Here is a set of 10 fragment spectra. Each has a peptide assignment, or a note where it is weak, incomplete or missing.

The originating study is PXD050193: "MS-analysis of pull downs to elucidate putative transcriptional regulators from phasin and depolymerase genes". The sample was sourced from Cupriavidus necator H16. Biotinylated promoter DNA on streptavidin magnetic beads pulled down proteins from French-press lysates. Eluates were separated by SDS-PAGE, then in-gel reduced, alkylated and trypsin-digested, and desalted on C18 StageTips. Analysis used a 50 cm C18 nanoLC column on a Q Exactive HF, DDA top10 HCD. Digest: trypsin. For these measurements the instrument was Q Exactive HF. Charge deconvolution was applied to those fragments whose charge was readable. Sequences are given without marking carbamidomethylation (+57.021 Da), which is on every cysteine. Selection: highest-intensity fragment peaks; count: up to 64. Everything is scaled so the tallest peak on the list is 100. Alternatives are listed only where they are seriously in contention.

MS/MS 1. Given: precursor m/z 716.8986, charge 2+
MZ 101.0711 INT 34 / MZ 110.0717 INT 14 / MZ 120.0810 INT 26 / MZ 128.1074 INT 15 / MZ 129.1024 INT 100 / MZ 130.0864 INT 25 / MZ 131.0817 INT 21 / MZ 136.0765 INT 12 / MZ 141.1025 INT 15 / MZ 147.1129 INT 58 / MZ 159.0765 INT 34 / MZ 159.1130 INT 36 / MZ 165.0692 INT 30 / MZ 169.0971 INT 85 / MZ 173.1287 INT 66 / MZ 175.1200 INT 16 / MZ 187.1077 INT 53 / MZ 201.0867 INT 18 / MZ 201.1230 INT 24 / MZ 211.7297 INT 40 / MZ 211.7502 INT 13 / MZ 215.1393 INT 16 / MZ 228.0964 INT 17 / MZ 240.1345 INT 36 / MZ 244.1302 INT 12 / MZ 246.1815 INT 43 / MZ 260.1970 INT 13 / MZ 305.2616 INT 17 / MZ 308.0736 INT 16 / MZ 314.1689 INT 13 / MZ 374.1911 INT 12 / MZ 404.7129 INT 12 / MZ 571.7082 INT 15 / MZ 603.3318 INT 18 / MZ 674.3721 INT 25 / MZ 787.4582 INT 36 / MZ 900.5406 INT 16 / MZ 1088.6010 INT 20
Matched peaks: y1 +K = 147.11, y2 +V = 246.18, y5 +ELD = 603.33, y6 +A = 674.37, y7 +L = 787.46, y8 +I = 900.54, b2 +VS = 187.11, y1-H2O = 129.10, y1-NH3 = 130.09, b2-H2O = 169.10, b3-H2O = 240.13, a2 = 159.11, int(SA-CO) = 131.08, int(SA) = 159.08, int(AE) = 201.09, int(TI) = 215.14, int(LAE) = 314.17
Proposed sequence: VSASSTILAELDVK - 99%

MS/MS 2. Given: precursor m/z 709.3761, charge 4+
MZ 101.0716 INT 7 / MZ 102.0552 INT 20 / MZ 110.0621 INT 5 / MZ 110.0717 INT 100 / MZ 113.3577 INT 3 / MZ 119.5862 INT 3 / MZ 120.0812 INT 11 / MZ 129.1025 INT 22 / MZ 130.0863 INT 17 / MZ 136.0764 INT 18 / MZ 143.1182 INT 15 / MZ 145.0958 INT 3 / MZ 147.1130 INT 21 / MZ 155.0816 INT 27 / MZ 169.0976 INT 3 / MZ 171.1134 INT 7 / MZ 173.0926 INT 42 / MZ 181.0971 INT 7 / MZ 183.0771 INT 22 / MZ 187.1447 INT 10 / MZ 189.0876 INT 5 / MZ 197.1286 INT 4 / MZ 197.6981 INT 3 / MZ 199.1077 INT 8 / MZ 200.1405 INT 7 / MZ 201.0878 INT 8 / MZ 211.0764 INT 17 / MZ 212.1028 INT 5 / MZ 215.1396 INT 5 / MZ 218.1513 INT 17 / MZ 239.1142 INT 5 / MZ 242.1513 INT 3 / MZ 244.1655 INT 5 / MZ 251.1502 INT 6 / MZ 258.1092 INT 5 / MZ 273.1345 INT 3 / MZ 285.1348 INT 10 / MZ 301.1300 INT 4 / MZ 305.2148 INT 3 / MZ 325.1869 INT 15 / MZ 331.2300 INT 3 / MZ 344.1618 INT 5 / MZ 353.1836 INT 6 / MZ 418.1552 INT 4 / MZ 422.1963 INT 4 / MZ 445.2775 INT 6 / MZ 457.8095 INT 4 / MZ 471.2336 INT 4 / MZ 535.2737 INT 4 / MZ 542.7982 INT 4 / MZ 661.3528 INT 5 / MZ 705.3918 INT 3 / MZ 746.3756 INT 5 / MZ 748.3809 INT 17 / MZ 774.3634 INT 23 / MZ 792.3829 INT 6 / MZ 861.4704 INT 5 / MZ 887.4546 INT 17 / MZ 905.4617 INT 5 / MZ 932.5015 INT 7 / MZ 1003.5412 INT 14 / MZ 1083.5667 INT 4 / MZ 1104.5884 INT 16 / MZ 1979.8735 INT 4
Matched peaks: y1 +K = 147.11, y2 +A = 218.15, y3 +L = 331.23, y4 +N = 445.28, y6 +TD = 661.35, y7 +S = 748.38, y8 +L = 861.47, y9 +A = 932.50, y10 +A = 1003.54, y11 +T = 1104.59, b2 +EA = 201.09, b3 +G = 258.11, b7 = 792.38, b8 +L = 905.46, y1-H2O = 129.10, y1-NH3 = 130.09, y2-H2O = 200.14, b2-H2O = 183.08, b4-H2O = 353.18, b7-H2O = 774.36, b8-H2O = 887.45, a1 = 102.06, a2 = 173.09, int(GI-CO) = 143.12, int(GI) = 171.11, int(PT-H2O) = 181.10, int(IT-CO) = 187.14, int(ST) = 189.09, int(IT-H2O) = 197.13, int(PT) = 199.11, int(IT) = 215.14, int(HT) = 239.11, int(AGI) = 242.15, int(HL) = 251.15, int(YH-CO) = 273.13, int(FH) = 285.13, int(YH) = 301.13, int(STDN) = 418.16, int(FHH) = 422.20, Imm-H = 110.07, Imm-F = 120.08, Imm-Y = 136.08
Proposed sequence: EAGIFHHLITLPTYHTAALSTDNLAK - 99%

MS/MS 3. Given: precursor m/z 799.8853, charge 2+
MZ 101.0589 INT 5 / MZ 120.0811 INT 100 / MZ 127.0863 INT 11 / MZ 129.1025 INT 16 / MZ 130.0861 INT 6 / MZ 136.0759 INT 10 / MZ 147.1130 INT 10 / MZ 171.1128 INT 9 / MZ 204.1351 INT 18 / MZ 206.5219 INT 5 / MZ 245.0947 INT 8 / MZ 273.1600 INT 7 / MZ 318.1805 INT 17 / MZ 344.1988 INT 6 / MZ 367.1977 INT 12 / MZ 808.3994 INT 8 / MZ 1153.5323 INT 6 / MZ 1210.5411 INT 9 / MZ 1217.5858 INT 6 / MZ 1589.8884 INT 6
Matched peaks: y1 +K = 147.11, y2 +G = 204.14, y3 +Y = 367.20, y8 = 808.40, y11 +PM(ox)T = 1153.53, y12 +G = 1210.54, b2 +LG = 171.11, b3 +F = 318.18, y1-H2O = 129.10, y1-NH3 = 130.09, y13-CH4SO = 1217.59, int(PM(ox)) = 245.09, Imm-F = 120.08, Imm-Y = 136.08
Proposed sequence: LGFAGPM(ox)TGGQAQYGK - 99%

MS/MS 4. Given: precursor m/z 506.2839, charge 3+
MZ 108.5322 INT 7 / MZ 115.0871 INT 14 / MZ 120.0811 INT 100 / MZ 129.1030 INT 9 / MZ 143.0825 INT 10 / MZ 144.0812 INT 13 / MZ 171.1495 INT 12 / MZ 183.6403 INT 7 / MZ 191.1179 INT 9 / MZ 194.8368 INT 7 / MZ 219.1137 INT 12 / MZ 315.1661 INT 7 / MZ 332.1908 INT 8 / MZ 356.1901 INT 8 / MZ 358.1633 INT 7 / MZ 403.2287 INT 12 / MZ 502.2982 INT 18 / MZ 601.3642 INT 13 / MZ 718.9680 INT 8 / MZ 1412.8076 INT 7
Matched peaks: y3 +NAK = 332.19, y4 +A = 403.23, y5 +V = 502.30, y6 +V = 601.36, b2 +AA = 143.08, y1-H2O = 129.10, y3-NH3 = 315.17, a2 = 115.09, int(AF-CO) = 191.12, int(AF) = 219.11, int(VANA) = 356.19, Imm-F = 120.08
Proposed sequence: AALEDVVAFVVANAK - 90%

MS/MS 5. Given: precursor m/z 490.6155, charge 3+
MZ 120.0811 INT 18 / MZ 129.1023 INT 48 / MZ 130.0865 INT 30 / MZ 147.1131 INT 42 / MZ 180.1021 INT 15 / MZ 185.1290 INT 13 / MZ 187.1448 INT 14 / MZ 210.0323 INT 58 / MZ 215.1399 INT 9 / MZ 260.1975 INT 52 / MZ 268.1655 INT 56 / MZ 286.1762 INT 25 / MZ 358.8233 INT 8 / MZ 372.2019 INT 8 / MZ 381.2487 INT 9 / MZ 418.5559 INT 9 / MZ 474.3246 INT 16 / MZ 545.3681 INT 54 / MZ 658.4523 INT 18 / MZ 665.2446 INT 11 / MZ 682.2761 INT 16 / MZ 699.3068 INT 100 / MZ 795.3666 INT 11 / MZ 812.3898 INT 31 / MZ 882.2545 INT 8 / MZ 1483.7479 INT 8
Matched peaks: y1 +K = 147.11, y2 +L = 260.20, y3++ +I = 187.14, y4 +T = 474.32, y5 +A = 545.37, y6 +L = 658.45, b3 +NTR = 372.20, b6 +PDD = 699.31, b7 +L = 812.39, y1-H2O = 129.10, y1-NH3 = 130.09, b6-NH3 = 682.28, b7-NH3 = 795.37, int(LA) = 185.13, int(TI) = 215.14, int(LAT-H2O) = 268.17, int(LAT) = 286.18
Proposed sequence: NTRPDDLLATILK - 99%

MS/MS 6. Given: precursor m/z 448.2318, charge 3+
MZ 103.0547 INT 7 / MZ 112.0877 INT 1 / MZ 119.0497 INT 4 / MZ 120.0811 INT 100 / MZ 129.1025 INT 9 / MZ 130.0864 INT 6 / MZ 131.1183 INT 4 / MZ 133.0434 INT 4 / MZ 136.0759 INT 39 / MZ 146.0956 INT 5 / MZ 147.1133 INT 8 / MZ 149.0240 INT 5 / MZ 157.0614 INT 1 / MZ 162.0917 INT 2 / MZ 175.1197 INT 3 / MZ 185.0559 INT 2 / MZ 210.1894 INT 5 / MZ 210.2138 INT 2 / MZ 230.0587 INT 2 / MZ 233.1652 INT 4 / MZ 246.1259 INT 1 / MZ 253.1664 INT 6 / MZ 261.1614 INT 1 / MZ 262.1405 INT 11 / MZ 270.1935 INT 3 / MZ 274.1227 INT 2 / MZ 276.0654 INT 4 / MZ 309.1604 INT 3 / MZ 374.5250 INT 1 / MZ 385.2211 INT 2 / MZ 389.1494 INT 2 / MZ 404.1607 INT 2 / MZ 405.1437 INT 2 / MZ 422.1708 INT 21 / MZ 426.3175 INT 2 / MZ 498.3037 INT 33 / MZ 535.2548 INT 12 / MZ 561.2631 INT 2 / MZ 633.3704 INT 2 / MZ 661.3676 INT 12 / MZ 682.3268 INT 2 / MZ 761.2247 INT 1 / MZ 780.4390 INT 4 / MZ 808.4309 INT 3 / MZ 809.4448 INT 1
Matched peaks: y1 +K = 147.11, y2 +D = 262.14, y3 +C = 422.17, y4 +I = 535.25, y5 +F = 682.33, b2 +IR = 270.19, b4 +LD = 498.30, b5 +Y = 661.37, b6 +F = 808.43, y1-H2O = 129.10, y1-NH3 = 130.09, y3-H2O = 404.16, y3-NH3 = 405.14, b2-NH3 = 253.17, a5 = 633.37, a6 = 780.44, int(FI-CO) = 233.17, int(IC-CO) = 246.13, int(FI) = 261.16, int(IC) = 274.12, int(CD) = 276.07, int(RLD) = 385.22, int(ICD) = 389.15, Imm-R-NH3 = 112.09, Imm-F = 120.08, Imm-C(cam) = 133.04, Imm-Y = 136.08
Proposed sequence: IRLDYFICDK - 99%

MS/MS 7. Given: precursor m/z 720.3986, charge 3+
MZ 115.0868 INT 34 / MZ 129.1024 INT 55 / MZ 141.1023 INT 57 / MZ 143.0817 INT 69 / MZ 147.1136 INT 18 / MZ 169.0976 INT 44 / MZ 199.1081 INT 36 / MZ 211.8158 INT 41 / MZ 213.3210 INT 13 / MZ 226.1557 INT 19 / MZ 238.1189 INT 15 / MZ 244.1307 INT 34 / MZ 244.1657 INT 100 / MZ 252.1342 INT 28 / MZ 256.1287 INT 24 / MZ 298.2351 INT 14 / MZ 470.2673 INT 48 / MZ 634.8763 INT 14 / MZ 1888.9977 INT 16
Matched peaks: y1 +K = 147.11, y2 +P = 244.17, y4 +PE = 470.27, b2 +AA = 143.08, b3 +T = 244.13, y1-H2O = 129.10, y2-H2O = 226.16, a2 = 115.09, int(PA-CO) = 141.10, int(PA) = 169.10, int(TP) = 199.11, int(PAS-H2O) = 238.12, int(PAS) = 256.13
Proposed sequence: AATPASVASERPAAPAIKPEPK - 60%

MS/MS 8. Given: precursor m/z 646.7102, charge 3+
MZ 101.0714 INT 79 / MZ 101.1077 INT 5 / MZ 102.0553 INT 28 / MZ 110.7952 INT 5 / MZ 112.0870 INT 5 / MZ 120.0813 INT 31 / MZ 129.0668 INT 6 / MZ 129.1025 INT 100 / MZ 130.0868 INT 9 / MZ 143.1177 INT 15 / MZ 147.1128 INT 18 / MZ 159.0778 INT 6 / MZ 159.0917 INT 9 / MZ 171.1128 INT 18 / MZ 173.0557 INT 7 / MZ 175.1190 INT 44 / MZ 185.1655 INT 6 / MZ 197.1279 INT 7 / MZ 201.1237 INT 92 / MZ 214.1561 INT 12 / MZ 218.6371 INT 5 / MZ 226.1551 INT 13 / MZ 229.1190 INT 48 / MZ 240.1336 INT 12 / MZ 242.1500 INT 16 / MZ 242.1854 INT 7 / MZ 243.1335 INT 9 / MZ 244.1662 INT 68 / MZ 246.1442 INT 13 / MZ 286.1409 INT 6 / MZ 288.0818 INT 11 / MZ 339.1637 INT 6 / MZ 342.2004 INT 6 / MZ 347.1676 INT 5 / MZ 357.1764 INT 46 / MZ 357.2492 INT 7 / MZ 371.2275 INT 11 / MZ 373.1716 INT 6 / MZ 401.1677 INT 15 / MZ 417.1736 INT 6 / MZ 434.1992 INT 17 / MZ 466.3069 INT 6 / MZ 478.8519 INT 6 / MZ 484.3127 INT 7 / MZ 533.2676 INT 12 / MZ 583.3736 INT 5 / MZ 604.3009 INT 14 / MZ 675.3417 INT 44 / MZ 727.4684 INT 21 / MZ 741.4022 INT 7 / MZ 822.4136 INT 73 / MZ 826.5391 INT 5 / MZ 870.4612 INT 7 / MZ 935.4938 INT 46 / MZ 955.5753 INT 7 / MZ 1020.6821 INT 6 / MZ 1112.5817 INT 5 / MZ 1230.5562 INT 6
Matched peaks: y1 +K = 147.11, y2 +P = 244.17, y3 +L = 357.25, b2 +TV = 201.12, y1-H2O = 129.10, y1-NH3 = 130.09, y2-H2O = 226.16, Imm-K = 101.11, Imm-E = 102.06
Proposed sequence: TVEGVKELIDEILAALPK - 60%

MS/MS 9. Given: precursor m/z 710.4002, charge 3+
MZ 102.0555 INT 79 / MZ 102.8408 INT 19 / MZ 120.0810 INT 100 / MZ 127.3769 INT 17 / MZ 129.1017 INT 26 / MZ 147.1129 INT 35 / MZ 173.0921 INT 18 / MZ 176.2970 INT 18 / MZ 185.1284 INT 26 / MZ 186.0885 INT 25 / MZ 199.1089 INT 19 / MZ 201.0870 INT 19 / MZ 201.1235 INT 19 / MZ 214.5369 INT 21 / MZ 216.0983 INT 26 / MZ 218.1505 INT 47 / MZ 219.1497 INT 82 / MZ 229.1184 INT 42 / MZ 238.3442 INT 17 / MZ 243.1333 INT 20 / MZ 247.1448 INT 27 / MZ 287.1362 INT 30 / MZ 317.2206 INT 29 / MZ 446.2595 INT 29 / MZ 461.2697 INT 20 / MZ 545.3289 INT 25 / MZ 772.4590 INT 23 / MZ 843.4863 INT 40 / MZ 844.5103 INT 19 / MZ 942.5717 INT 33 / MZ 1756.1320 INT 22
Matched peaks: y1 +K = 147.11, y2 +A = 218.15, y3 +V = 317.22, y4 +E = 446.26, y5 +V = 545.33, y7 +NL = 772.46, y8 +A = 843.49, y9 +V = 942.57, b2 +VF = 247.14, y1-H2O = 129.10, y2-NH3 = 201.12, a2 = 219.15, int(TA) = 173.09, int(AL) = 185.13, int(AN) = 186.09, int(EA) = 201.09, int(NT) = 216.10, int(VE) = 229.12, int(LE) = 243.13, int(NTA) = 287.14, Imm-E = 102.06, Imm-F = 120.08
Proposed sequence: VFNTALVEALEVANLVEVAK - 90%

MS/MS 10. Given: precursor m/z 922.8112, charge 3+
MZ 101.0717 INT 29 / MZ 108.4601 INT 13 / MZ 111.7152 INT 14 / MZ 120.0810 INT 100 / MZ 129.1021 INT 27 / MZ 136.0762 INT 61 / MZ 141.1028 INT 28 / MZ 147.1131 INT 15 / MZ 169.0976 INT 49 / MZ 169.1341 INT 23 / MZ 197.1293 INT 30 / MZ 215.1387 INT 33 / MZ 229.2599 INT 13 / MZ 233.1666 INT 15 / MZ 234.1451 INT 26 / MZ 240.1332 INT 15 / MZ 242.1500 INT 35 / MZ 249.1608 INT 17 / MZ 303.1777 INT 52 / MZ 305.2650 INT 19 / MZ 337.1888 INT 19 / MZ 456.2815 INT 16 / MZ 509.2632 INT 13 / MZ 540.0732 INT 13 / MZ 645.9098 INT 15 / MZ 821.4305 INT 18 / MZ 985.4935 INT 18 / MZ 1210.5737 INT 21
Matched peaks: y1 +K = 147.11, y2 +S = 234.15, y9 = 821.43, b2 +LT = 215.14, b4 +LQ = 456.28, y1-H2O = 129.10, b2-H2O = 197.13, int(PA-CO) = 141.10, int(PA) = 169.10, int(LQ) = 242.15, Imm-Q = 101.07, Imm-F = 120.08, Imm-Y = 136.08
Proposed sequence: LTLQPATTGPDDIAFLQYTGGTTGISK - 60%